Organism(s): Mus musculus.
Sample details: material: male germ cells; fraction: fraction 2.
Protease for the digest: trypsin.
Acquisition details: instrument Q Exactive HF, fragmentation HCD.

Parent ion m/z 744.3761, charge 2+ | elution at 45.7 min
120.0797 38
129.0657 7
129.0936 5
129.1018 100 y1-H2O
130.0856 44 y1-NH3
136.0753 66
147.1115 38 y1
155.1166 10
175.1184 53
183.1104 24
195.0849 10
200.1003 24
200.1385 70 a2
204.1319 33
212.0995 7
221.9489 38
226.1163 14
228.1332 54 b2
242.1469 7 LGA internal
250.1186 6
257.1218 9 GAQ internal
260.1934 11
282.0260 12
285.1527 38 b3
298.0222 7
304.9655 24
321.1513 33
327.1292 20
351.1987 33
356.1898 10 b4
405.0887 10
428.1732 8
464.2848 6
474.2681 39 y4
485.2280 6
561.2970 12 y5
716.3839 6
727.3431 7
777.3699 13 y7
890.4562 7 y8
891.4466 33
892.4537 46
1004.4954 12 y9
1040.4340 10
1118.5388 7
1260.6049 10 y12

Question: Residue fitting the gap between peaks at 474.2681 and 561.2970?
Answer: The match is serine (S): gap 87.0289, residue mass 87.0320.

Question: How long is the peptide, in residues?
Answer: 14 residues.

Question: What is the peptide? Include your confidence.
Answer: NLGAQNLSESPMVK
Posterior probability: 0.99

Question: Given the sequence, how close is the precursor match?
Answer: From the calculated m/z, 744.3798, an error of -4.9 ppm follows.

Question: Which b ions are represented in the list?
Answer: b2, b3 and b4.

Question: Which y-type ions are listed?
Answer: y1, y4, y5, y7, y8, y9 and y12.

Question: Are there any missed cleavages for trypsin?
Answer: Count: 0.